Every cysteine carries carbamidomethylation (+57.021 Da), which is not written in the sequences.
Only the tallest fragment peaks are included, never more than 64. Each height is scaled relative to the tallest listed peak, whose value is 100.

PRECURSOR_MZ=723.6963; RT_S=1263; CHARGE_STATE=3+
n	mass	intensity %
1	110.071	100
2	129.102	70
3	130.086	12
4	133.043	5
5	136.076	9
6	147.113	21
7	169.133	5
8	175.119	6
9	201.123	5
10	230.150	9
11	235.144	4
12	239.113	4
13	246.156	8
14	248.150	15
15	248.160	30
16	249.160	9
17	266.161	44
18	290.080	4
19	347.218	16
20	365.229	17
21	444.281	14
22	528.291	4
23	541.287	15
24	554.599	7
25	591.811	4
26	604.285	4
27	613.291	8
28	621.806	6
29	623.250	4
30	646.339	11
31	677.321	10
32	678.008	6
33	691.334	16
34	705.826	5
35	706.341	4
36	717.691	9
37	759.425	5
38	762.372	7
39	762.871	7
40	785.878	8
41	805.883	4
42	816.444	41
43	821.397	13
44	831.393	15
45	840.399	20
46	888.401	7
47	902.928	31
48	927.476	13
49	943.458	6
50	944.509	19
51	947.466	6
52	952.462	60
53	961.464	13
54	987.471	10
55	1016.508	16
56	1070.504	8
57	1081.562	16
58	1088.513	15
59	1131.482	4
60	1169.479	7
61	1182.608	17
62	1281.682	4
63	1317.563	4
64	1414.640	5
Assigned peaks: 147.113: y(1), 248.160: y(2), 444.281: y(4), 646.339: y(6), 759.425: y(7), 816.444: y(8), 944.509: y(9), 1081.562: y(10), 541.287: y(10)++, 1182.608: y(11), 591.811: y(11)++, 1281.682: y(12), 785.878: y(14)++, 821.397: y(15)++, 902.928: y(16)++, 952.462: y(17)++, 1016.508: y(18)++, 678.008: y(18)+++, 266.161: b(2), 365.229: b(3), 528.291: b(4), 888.401: b(7), 987.471: b(8), 1088.513: b(9), 613.291: b(10)++, 677.321: b(11)++, 705.826: b(12)++, 762.372: b(13)++, 805.883: b(14)++, 961.464: b(17)++, 129.102: y(1)-H2O, 130.086: y(1)-NH3, 230.150: y(2)-H2O, 927.476: y(9)-NH3, 943.458: y(17)-H2O++, 248.150: b(2)-H2O, 347.218: b(3)-H2O, 1070.504: b(9)-H2O, 604.285: b(10)-H2O++, 717.691: precursor-H2O+++, 201.123: int VT, 239.113: int TH, 290.080: int CE, 110.071: Imm-H, 133.043: Imm-C(cam), 136.076: Imm-Y, 762.871: b(13)++ isotope
Peptide matches:
1) HKVYACEVTHQGLSS[+27.9949]PVTK (confidence 70%)
2) HKVYACEVTHQGLS[+27.9949]SPVTK (confidence 20%)
The fragments leave the site open.

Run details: The sample material stems from Homo sapiens. Sample conditions: material: right atrium biopsy; clinical group: mitral valve regurgitation; fraction: 3. Enzymatic digestion was performed using trypsin. Run on Q Exactive, fragmented with HCD.